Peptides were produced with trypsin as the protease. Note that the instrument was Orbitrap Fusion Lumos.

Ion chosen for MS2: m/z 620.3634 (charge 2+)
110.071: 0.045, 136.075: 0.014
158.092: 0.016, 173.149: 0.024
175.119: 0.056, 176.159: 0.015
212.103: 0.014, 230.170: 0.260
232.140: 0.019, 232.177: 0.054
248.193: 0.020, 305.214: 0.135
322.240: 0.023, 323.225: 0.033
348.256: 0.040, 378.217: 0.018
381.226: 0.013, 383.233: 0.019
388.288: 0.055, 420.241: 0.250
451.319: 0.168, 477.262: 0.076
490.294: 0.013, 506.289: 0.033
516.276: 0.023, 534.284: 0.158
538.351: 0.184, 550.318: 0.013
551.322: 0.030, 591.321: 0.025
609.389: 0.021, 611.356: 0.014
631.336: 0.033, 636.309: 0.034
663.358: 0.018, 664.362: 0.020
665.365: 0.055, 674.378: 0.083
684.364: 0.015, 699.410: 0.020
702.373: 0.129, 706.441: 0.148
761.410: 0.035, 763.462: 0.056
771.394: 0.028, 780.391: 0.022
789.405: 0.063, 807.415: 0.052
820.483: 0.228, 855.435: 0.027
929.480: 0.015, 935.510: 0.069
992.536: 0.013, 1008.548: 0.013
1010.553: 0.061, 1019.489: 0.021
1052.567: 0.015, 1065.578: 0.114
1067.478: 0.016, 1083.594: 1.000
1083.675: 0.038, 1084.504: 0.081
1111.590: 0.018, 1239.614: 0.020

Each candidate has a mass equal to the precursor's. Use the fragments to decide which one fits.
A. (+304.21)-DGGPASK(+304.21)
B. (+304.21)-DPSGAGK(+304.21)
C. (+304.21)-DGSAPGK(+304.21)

A, which is (+304.21)-DGGPASK(+304.21). For the b and y ions, the match counts are 12 for A, 4 for B and 6 for C.

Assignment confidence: 99%
Ions assigned: internal-GGP (212.103), whole tag (305.214), b1 (420.241), y1 (451.319), b2 (477.262), a3 (506.289), b3-H2O (516.276), b3 (534.284), y2 (538.351), y3 (609.389), parent-H2O++ (611.356), b4 (631.336), a5 (674.378), b5-H2O (684.364), b5 (702.373), y4 (706.441), a6 (761.410), y5 (763.462), b6-H2O (771.394), b6 (789.405), y6 (820.483)